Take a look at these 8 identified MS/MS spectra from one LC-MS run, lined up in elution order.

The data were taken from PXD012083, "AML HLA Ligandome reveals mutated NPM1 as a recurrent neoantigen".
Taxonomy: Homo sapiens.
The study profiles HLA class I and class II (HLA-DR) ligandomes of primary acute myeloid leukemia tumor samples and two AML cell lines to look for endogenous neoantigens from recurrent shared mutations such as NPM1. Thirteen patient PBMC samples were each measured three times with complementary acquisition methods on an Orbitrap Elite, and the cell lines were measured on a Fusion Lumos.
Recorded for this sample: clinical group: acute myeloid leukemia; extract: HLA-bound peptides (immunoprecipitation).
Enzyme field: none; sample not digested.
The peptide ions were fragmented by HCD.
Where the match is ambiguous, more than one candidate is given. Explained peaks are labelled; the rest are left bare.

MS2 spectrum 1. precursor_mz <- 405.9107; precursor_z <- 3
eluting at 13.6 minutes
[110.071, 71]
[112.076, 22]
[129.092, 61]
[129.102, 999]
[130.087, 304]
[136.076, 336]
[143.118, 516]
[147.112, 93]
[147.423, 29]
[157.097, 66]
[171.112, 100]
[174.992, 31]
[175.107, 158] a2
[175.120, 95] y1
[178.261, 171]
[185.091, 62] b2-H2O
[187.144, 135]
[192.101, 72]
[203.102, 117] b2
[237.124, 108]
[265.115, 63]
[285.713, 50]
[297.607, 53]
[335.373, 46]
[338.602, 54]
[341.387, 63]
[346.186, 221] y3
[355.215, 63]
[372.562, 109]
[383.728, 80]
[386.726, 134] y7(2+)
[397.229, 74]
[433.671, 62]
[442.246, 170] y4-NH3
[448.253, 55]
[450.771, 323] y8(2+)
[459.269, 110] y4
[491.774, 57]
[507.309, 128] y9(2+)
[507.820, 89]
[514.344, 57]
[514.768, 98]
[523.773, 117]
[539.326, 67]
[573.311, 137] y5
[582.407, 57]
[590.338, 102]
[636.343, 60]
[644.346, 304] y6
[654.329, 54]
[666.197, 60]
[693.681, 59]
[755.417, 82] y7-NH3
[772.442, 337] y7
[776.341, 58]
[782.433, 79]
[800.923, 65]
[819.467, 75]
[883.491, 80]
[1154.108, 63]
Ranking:
  TTIKKANINGR | 0.99
Precursor error: +0.6 ppm; Intensity explained: 31%; Protein: Kinase D-interacting substrate of 220 kDa (KIDINS220, Q9ULH0); Organism: Homo sapiens; Observed mass: 1214.710 Da

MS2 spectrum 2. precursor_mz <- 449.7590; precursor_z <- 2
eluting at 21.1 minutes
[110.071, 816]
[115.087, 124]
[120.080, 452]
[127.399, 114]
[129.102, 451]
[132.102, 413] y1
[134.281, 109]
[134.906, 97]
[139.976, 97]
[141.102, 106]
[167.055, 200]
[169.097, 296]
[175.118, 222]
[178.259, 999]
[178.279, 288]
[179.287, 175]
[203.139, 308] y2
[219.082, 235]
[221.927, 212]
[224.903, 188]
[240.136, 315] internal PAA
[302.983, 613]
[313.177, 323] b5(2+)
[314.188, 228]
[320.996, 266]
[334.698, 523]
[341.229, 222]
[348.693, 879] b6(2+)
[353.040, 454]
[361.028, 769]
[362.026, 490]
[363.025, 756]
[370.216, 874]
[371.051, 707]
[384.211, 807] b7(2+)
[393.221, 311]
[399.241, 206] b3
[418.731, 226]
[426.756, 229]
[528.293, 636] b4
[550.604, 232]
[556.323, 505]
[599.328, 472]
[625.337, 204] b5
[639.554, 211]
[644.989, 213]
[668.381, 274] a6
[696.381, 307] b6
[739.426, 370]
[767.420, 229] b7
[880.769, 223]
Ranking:
  NRKEPAAL | 0.95
Precursor error: +0.3 ppm; Intensity explained: 26%; Protein: Serine/threonine-protein phosphatase 2A regulatory subunit B'' subunit gamma (PPP2R3C, Q969Q6); Organism: Homo sapiens; Observed mass: 897.503 Da

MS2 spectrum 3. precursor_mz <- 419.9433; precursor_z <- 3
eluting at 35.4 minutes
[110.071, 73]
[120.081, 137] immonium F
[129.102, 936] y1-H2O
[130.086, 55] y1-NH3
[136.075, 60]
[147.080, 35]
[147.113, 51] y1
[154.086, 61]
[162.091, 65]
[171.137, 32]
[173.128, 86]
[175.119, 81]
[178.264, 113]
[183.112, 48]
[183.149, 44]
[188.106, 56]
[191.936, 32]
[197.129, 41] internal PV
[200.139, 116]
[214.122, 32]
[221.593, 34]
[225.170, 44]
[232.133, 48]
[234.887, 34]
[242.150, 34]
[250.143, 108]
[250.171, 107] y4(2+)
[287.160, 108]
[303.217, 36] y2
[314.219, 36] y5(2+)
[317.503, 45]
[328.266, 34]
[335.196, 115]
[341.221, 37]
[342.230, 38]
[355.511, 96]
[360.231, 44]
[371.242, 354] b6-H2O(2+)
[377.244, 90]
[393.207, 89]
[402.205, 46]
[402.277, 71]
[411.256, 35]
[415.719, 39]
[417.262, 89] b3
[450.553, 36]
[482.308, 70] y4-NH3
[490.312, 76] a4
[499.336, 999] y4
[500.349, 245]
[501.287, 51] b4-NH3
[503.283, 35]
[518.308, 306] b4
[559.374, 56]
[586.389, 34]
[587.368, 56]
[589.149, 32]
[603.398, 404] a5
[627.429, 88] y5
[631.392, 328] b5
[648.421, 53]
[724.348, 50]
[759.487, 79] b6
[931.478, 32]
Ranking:
  RIFTLKPVRK | 0.99
Precursor error: -0.0 ppm; Intensity explained: 61%; Protein: Nucleoporin SEH1 (SEH1L, Q96EE3); Organism: Homo sapiens; Observed mass: 1256.808 Da

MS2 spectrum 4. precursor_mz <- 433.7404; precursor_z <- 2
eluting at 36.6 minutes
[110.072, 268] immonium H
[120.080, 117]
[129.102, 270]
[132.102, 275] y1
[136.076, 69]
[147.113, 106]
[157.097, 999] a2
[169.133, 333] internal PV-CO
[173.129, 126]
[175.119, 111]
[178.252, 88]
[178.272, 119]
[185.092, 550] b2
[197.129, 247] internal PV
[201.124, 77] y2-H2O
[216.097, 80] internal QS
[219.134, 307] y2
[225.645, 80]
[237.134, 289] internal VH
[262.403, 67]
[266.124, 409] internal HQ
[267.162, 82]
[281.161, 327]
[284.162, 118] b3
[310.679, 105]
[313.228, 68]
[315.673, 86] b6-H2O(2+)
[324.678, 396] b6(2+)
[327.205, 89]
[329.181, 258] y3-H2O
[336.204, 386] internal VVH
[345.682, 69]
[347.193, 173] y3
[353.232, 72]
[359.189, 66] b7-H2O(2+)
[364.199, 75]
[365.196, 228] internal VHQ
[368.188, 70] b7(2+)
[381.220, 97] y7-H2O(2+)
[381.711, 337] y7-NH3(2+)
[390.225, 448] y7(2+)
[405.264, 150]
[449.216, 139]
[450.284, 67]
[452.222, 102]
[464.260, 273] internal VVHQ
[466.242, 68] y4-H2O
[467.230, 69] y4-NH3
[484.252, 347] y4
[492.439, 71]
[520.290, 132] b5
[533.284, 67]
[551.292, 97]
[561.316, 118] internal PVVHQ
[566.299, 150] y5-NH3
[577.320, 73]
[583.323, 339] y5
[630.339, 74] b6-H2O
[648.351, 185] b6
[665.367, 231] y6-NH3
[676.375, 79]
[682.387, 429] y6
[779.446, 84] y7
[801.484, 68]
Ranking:
  SPVVHQSL | 0.99
Precursor error: +0.6 ppm; Intensity explained: 75%; Protein: Tyrosine-protein phosphatase non-receptor type 14 (PTPN14, Q15678); Organism: Homo sapiens; Observed mass: 865.466 Da

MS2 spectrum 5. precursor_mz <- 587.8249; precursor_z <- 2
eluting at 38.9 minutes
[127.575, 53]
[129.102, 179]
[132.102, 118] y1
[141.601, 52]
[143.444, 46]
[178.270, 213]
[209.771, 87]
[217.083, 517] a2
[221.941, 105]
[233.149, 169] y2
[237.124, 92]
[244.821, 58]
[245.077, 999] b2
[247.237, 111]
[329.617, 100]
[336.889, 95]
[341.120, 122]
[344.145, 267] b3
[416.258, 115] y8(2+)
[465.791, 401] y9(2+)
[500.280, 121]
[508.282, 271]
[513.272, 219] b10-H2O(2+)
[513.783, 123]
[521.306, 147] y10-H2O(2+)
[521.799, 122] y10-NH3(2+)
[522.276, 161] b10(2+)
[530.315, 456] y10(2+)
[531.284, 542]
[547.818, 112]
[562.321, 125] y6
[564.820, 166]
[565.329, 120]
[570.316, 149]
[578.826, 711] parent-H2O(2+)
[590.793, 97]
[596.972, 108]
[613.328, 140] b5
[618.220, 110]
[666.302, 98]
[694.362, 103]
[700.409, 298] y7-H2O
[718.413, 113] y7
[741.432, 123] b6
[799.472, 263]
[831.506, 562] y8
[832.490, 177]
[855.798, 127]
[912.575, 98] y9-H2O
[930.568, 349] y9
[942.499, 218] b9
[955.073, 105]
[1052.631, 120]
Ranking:
  DEVLRKGSGTL | 0.99
Precursor error: -0.1 ppm; Intensity explained: 60%; Protein: DNA polymerase epsilon catalytic subunit A (POLE, Q07864); Organism: Homo sapiens; Observed mass: 1173.635 Da

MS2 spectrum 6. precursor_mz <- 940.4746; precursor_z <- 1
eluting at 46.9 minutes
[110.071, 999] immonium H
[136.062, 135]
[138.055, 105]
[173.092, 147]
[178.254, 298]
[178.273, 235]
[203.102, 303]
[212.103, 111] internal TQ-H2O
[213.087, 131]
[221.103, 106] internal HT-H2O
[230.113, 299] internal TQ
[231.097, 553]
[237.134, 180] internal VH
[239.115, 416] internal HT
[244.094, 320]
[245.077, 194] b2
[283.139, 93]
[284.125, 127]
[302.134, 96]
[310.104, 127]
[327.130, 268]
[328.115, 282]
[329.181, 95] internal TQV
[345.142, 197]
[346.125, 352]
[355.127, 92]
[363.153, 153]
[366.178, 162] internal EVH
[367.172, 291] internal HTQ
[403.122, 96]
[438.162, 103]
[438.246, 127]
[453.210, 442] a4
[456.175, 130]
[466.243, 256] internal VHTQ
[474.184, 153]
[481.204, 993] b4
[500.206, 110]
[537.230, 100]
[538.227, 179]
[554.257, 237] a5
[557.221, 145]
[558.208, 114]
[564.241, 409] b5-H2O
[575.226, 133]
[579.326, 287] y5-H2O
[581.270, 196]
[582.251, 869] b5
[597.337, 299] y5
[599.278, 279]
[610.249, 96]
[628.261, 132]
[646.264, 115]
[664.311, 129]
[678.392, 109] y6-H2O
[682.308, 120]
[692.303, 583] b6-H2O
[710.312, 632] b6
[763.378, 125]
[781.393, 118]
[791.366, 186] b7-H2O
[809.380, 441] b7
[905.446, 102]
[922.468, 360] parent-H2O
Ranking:
  DEVHTQVL | 0.99
Precursor error: +1.2 ppm; Intensity explained: 57%; Protein: Serpin B8 (SERPINB8, P50452); Organism: Homo sapiens; Observed mass: 939.467 Da

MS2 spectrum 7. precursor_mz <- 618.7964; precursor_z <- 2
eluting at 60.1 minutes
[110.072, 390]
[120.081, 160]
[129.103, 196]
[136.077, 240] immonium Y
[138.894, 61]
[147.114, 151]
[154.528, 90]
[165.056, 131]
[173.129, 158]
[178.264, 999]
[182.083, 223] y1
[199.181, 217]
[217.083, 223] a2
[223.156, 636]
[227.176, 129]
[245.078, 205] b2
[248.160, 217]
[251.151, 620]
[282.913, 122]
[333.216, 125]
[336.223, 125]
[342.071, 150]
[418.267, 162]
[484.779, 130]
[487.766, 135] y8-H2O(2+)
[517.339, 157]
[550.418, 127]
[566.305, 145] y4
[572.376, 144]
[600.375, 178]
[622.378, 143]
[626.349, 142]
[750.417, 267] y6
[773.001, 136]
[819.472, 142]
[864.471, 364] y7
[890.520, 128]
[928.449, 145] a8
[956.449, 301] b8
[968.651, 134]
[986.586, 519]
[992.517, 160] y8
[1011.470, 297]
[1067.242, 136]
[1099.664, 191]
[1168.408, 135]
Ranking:
  DEQNALREVY | 0.99
Precursor error: +0.0 ppm; Intensity explained: 24%; Protein: Wee1-like protein kinase (WEE1, P30291); Organism: Homo sapiens; Observed mass: 1235.578 Da
Probable co-eluting peptide: HIIENIVAVTK, charge 2, m/z 618.87; its peaks: y1 147.11, y2 248.16, b2 251.15, y4 418.27, y5 517.34, b7 819.47, b8 890.52

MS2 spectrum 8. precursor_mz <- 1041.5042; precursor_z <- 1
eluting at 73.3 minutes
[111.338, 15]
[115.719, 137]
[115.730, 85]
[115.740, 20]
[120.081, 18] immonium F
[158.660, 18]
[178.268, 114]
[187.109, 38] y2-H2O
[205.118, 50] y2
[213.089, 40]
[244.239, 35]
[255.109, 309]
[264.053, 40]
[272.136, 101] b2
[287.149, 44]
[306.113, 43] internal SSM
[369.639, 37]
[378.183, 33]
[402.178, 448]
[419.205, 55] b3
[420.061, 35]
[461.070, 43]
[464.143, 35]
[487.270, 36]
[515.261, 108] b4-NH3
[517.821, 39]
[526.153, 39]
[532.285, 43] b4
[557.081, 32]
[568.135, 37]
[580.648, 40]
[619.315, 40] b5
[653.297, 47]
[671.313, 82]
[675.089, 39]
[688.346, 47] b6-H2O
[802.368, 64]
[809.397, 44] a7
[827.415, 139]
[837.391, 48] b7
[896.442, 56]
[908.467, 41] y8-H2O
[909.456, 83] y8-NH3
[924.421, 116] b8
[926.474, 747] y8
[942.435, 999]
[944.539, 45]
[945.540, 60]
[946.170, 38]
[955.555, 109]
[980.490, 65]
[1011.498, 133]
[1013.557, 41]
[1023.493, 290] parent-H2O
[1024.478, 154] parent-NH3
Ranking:
  DRFLSSMSV | 0.99
Precursor error: +0.8 ppm; Intensity explained: 36%; Protein: Cyclin-A2 (CCNA2, P20248); Organism: Homo sapiens; Observed mass: 1040.497 Da